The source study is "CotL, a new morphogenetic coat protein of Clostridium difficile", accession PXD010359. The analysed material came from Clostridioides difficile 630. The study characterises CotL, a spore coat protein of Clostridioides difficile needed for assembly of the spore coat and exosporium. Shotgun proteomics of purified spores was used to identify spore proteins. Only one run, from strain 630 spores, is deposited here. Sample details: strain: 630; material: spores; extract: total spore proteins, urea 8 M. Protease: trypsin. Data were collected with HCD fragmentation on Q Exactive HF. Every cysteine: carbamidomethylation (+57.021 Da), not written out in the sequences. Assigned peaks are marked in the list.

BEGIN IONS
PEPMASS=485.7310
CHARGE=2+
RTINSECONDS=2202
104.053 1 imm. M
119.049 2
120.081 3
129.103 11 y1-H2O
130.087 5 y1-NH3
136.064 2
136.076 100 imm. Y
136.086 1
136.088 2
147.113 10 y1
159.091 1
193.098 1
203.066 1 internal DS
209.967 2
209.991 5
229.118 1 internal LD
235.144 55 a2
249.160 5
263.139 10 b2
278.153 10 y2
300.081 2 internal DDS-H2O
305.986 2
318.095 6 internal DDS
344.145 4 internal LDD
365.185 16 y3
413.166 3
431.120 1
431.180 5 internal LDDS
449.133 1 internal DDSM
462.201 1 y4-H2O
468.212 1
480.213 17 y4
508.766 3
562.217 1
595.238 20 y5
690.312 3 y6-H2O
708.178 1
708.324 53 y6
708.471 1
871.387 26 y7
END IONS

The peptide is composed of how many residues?
Length: 8 residues.

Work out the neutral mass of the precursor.
Result 969.447 Da; calc: (m/z − 1.00728) × 2.

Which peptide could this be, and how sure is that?
1. VYLDDSMK | firm, 99%

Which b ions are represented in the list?
b2.

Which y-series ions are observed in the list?
y1, y2, y3, y4, y5, y6 and y7.

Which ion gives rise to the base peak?
The signal at m/z 136.076 corresponds to imm. Y, namely the immonium ion of tyrosine.

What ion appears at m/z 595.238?
The ion y5 gives the peak at m/z 595.238; it corresponds to the last 5 residues (DDSMK), charge 1+.